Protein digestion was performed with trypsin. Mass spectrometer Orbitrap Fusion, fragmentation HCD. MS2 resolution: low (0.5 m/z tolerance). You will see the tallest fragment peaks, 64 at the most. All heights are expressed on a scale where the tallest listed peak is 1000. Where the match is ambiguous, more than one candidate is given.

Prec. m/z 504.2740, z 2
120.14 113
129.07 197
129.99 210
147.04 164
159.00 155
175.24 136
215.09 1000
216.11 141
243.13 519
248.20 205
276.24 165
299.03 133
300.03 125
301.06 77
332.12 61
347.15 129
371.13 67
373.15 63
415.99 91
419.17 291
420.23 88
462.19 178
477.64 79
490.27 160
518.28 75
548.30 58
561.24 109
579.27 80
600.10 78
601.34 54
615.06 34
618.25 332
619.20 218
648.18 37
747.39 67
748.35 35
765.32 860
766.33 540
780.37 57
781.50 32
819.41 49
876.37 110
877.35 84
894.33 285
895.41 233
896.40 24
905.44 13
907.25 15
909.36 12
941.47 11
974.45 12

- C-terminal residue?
  Residue: lysine (K).

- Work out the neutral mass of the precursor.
  1006.533 Da, from (m/z − 1.00728) × 2.

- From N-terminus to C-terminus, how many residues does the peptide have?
  The peptide is 9 residues long.

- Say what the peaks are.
  215.09 a2, 765.32 y7, 766.33 y7 M+1, 243.13 b2, 618.25 y6, 419.17 a4, 894.33 y8, 129.99 y1-17, 248.20 y2, 129.07 y1-18, 462.19 y4, 147.04 y1, 347.15 y3, 120.14 F immonium, 876.37 y8-18, 561.24 y5, 518.28 a5, 747.39 y7-18, 373.15 b3-17

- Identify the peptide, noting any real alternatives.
  IEFGVDVTK (99%)

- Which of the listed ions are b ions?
  b2.

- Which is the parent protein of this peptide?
  Phosphoribosylaminoimidazole carboxylase (XELAEV_18005305mg, A0A974DX35), residues 750 to 758; it is shared, with other genes numbering 3.

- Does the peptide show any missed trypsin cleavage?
  No missed cleavages.